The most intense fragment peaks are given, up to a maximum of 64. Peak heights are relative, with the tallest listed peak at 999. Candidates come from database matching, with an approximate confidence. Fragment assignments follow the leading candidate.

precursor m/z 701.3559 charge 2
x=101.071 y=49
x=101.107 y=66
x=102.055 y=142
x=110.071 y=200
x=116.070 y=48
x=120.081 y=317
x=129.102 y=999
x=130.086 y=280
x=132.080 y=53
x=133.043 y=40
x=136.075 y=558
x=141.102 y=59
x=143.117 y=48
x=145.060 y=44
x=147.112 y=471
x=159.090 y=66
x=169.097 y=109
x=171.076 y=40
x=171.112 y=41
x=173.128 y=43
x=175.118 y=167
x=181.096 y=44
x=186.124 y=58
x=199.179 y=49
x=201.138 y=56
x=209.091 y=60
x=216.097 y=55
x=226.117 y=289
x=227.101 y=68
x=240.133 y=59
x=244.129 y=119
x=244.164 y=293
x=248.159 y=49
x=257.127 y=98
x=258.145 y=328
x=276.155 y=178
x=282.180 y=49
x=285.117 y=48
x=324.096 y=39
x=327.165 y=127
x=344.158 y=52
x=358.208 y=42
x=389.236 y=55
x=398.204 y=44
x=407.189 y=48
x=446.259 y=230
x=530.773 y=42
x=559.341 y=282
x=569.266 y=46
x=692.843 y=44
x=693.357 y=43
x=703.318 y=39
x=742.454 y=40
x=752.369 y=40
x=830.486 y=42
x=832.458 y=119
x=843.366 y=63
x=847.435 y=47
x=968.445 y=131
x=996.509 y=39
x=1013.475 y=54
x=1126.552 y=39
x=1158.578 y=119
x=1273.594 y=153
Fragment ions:
147.112: y1
276.155: y2
389.236: y3
446.259: y4
559.341: y5
832.458: y7
1158.578: y9
1273.594: y10
244.129: b2
407.189: b3
843.366: b6
1013.475: b8
1126.552: b9
129.102: y1-H2O
130.086: y1-NH3
258.145: y2-H2O
226.117: b2-H2O
227.101: b2-NH3
101.107: a1
692.843: prec-NH3++
143.117: internal LG-CO
171.112: internal LG
102.055: E immonium
133.043: C(cam) immonium
136.075: Y immonium
Proposed sequence: KDYYC(cam)ILGIEK
Est. probability: 0.99
Modifications: carbamidomethylation on C5; Chemical formula: C64H100N14O19S; Theoretical neutral mass: 1400.7010 Da; Precursor mass error: -2.7 ppm; Share of listed intensity explained: 62%; Bond coverage: 9 of 10; From protein: DnaJ homolog subfamily B member 4 (DNAJB4, Q9UDY4); Location: 3-13; Taxon: Homo sapiens; Observed mass: 1400.697 Da; Order taken from the database: C5-I6

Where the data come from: Sample source (organism): Homo sapiens. Recorded for this sample: run type: fraction series; strain: HCCLM3; material: cells; health: hepatocellular carcinoma; method: Q Exactive, data-dependent LC-MS/MS. Fragmentation by HCD.